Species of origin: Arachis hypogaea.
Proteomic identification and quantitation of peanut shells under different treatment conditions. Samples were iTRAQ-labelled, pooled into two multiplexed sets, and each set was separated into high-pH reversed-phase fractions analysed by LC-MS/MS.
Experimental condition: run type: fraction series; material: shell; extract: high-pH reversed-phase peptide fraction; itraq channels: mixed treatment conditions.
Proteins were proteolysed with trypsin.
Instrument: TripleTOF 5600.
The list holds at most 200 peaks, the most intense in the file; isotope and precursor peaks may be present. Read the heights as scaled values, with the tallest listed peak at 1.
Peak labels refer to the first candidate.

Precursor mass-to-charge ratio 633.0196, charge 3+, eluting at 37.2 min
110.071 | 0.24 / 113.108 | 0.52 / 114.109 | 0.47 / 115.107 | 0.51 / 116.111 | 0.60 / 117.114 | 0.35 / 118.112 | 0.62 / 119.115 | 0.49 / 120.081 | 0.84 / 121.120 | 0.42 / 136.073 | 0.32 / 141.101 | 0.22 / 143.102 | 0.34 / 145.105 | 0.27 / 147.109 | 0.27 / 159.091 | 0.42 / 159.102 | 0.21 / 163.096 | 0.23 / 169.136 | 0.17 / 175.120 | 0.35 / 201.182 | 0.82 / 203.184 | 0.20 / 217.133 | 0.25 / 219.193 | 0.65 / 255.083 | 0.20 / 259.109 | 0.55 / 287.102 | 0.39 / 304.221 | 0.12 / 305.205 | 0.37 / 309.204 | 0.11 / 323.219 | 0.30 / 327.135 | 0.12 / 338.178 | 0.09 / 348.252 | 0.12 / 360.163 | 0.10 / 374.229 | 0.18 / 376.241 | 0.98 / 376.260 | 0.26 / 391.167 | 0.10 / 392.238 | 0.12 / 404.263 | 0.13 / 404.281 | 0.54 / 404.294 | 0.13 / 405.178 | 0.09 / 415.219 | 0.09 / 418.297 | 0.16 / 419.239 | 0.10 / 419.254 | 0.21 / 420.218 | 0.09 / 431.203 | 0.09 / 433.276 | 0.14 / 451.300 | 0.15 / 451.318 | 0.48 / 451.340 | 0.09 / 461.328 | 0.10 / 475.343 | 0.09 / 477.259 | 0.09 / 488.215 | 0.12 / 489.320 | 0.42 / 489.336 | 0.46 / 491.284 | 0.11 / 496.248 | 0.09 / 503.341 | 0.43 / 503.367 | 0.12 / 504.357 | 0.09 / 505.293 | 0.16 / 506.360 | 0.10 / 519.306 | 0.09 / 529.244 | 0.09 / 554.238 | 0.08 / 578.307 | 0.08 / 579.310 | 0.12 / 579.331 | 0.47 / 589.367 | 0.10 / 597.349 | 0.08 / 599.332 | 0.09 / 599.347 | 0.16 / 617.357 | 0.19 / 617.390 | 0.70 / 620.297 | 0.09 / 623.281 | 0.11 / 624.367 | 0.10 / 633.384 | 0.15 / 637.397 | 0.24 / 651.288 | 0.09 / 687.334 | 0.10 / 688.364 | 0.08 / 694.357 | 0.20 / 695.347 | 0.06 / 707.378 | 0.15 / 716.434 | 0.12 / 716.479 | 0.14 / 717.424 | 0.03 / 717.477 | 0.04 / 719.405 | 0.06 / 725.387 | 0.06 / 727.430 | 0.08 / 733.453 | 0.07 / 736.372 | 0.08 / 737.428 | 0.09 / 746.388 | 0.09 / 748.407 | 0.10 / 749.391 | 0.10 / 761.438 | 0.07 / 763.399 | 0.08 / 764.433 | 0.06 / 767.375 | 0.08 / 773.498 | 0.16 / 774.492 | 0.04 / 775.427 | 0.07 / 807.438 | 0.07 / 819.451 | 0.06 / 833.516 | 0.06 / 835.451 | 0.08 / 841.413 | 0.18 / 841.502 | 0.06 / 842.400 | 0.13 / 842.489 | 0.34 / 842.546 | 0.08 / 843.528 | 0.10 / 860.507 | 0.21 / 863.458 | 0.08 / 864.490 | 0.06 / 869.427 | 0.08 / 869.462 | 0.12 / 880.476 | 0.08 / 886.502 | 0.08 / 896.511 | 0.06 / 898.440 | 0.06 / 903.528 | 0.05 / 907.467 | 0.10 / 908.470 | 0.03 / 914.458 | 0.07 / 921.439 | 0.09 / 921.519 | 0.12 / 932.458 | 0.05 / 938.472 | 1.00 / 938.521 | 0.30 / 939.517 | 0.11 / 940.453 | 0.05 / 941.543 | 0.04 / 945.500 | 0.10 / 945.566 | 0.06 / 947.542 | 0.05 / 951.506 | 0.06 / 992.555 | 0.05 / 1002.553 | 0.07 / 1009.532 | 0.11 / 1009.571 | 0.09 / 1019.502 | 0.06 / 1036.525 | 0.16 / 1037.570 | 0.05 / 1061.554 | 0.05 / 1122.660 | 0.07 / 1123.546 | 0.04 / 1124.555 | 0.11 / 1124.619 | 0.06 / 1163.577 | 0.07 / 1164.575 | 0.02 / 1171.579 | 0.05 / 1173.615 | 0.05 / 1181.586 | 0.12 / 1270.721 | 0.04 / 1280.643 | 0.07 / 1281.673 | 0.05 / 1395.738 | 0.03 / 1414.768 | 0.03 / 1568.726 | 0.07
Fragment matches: [(175.120, "y1 +R"), (579.331, "y4 +QYL"), (694.357, "y5 +D"), (841.413, "y6 +F"), (938.472, "y7 +P"), (1124.555, "y9 +SV"), (1181.586, "y10 +G"), (1280.643, "y11 +V"), (489.336, "b2 +[+304.2054]-AI"), (617.390, "b3 +Q"), (860.507, "b6 +VGS"), (921.439, "y7-17"), (1163.577, "y10-18"), (842.489, "b6-18"), (348.252, "a1"), (488.215, "int PFDQ"), (136.073, "immonium Y"), (113.108, "tag reporter"), (114.109, "tag reporter"), (115.107, "tag reporter"), (116.111, "tag reporter"), (117.114, "tag reporter"), (118.112, "tag reporter"), (119.115, "tag reporter"), (121.120, "tag reporter"), (1164.575, "y10-18 M+1")]
Putative peptide: [+304.2054]-AIQVGSVPFDQYLR
Posterior probability: 99%
Matched intensity: 30% | Bond coverage: 10 of 13 | Protein's organism: Arachis hypogaea